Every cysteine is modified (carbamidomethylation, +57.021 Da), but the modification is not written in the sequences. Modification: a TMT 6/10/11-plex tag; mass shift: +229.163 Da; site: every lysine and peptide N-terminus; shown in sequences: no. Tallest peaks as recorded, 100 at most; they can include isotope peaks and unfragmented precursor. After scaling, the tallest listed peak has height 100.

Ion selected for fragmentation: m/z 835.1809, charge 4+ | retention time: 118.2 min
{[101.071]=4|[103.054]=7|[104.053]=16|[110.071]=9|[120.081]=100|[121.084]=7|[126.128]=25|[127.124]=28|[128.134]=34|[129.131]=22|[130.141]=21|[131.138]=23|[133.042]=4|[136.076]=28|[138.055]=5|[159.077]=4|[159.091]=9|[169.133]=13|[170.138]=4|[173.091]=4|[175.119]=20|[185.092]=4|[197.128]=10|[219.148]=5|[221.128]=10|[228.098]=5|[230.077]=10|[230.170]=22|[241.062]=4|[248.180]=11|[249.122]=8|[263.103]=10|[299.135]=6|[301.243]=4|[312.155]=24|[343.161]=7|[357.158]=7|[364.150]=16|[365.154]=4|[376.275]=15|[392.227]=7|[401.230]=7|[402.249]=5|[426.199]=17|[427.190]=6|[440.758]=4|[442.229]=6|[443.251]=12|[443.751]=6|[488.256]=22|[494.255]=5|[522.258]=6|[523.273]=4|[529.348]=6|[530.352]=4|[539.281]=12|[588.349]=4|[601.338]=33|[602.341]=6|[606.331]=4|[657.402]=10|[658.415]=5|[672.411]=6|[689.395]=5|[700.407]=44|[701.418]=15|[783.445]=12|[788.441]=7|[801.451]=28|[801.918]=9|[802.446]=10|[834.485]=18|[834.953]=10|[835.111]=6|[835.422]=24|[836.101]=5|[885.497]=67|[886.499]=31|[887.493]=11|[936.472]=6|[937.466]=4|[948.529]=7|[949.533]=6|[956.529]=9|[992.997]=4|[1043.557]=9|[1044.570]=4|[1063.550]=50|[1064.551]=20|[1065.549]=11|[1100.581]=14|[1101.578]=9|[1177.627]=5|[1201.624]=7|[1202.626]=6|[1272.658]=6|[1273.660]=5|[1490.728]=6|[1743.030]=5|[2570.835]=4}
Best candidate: EELVTFDPVDNIVFSMATGSAPMQLQLR [99%]
PTMs: only the fixed ones | Chemical formula: C145[13C]4H238N35[15N]O46S2 | Calculated monoisotopic mass: 3336.6937 Da | Mass error: +0.2 ppm | Intensity explained: 75% | Backbone bonds with an ion: 17 of 27 | Measured neutral mass: 3336.694 Da
Annotated peaks: [(175.119, "y1"), (529.348, "y4"), (657.402, "y5"), (788.441, "y6"), (885.497, "y7"), (443.251, "y7++"), (956.529, "y8"), (1043.557, "y9"), (1100.581, "y10"), (1201.624, "y11"), (1272.658, "y12"), (1490.728, "y14"), (488.256, "b2"), (601.338, "b3"), (700.407, "b4"), (801.451, "b5"), (948.529, "b6"), (1063.550, "b7"), (783.445, "b5-H2O"), (672.411, "a4"), (159.077, "int(TG)"), (169.133, "int(PV-CO)"), (173.091, "int(AT)"), (197.128, "int(PV)"), (221.128, "int(TF-CO)"), (230.077, "int(DN)"), (249.122, "int(TF)"), (263.103, "int(FD)"), (312.155, "int(DPV)"), (343.161, "int(DNI)"), (357.158, "int(PMQ)"), (364.150, "int(TFD)"), (426.199, "int(PVDN)"), (442.229, "int(VDNI)"), (539.281, "int(PVDNI)"), (101.071, "imm Q"), (104.053, "imm M"), (120.081, "imm F"), (230.170, "tag ion"), (126.128, "reporter"), (127.124, "reporter"), (128.134, "reporter"), (129.131, "reporter"), (130.141, "reporter"), (131.138, "reporter"), (121.084, "imm F iso1"), (170.138, "int(PV-CO) iso1"), (365.154, "int(TFD) iso1"), (443.751, "y7++ iso1"), (602.341, "b3 iso1"), (886.499, "y7 iso1"), (949.533, "b6 iso1"), (1064.551, "b7 iso1"), (1065.549, "b7 iso2"), (1101.578, "y10 iso1"), (1202.626, "y11 iso1"), (1273.660, "y12 iso1")]

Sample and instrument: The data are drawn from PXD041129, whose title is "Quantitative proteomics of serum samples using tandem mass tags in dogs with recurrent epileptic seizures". The analysed material came from Canis lupus. Enzymatic digestion was performed using trypsin. Spectra were acquired on Q Exactive.